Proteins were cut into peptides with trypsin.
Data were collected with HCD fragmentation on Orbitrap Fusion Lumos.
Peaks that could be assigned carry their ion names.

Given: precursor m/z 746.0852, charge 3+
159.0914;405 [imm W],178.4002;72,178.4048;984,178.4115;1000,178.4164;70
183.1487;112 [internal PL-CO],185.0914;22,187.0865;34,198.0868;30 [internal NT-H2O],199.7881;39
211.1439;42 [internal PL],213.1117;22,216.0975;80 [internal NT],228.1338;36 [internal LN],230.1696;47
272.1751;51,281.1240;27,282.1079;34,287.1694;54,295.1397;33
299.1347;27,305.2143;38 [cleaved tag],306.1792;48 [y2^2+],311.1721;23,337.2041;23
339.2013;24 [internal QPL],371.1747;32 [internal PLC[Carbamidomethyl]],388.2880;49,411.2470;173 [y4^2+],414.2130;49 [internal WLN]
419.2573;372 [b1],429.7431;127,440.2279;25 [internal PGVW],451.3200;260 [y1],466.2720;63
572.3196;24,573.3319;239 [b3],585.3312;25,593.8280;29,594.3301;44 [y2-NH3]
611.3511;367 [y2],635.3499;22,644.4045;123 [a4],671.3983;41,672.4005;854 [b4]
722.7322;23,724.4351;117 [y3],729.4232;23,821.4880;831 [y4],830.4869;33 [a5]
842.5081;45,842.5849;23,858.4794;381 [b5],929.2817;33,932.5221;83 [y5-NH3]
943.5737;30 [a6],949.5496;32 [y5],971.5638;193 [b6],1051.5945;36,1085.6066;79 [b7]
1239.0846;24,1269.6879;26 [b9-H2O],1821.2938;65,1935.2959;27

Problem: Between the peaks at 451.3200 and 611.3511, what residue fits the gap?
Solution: With a residue mass of 160.0306, cysteine (C) with carbamidomethylation matches the gap of 160.0311.

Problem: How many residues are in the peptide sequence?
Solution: Residues: 14.

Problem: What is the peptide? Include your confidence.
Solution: {"[TMTpro]-NPGVWLNTTQPLC[Carbamidomethyl]K[TMTpro]": "99%"}